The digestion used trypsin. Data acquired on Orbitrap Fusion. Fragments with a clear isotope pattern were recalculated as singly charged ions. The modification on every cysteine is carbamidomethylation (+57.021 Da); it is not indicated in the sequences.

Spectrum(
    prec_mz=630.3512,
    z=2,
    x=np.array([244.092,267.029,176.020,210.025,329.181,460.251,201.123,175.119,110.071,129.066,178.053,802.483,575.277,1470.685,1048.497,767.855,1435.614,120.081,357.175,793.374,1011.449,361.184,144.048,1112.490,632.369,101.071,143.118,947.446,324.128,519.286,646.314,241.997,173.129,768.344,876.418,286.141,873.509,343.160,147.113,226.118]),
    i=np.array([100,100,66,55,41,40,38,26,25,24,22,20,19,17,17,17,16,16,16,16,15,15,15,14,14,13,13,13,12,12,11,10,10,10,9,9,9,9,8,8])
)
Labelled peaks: 175.119 -> y1+ +R, 519.286 -> y5+, 632.369 -> y6+ +L, 802.483 -> y8+ +GL, 873.509 -> y9+ +A, 201.123 -> b2+ +LS, 173.129 -> a2+
First choice: LSGEAGLLVTGSR 90%
Bond coverage: 6 of 12
Order not shown by the fragments: L1-S2, G3-E4, G6-L7, V9-S12